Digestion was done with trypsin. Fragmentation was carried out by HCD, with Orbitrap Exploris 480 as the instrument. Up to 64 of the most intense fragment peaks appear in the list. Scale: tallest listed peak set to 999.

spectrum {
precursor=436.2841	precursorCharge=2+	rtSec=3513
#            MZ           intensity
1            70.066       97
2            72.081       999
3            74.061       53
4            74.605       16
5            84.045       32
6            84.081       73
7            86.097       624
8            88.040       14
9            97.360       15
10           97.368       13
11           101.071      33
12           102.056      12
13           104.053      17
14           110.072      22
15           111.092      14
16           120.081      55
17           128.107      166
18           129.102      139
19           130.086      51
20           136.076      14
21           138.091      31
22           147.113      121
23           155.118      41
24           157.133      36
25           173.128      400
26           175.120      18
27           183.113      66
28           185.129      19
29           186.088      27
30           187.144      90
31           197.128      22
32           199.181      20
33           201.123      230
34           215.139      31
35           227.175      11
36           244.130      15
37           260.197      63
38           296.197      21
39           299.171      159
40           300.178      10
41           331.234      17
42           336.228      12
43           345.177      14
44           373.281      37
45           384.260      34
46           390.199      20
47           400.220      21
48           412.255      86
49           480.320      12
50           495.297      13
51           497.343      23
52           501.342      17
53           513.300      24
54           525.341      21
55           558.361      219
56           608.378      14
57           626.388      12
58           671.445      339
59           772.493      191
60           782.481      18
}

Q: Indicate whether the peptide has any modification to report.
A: No, none.

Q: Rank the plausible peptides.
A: VTLGQLIK (prob. 99%)

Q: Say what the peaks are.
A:
72.081 → imm. V
86.097 → imm. L/I
173.128 → a2
671.445 → y6
201.123 → b2
558.361 → y5
772.493 → y7
299.171 → LGQ internal
129.102 → y1-H2O
147.113 → y1
187.144 → TL-CO internal
412.255 → LGQL internal
84.081 → imm. K-NH3
183.113 → b2-H2O
260.197 → y2
74.061 → imm. T
130.086 → y1-NH3
373.281 → y3
101.071 → imm. Q
84.045 → imm. Q-NH3
215.139 → TL internal
186.088 → GQ internal
197.128 → TL-H2O internal
400.220 → TLGQ internal
296.197 → b3-H2O
199.181 → LI-CO internal
501.342 → y4
336.228 → y6++
227.175 → LI internal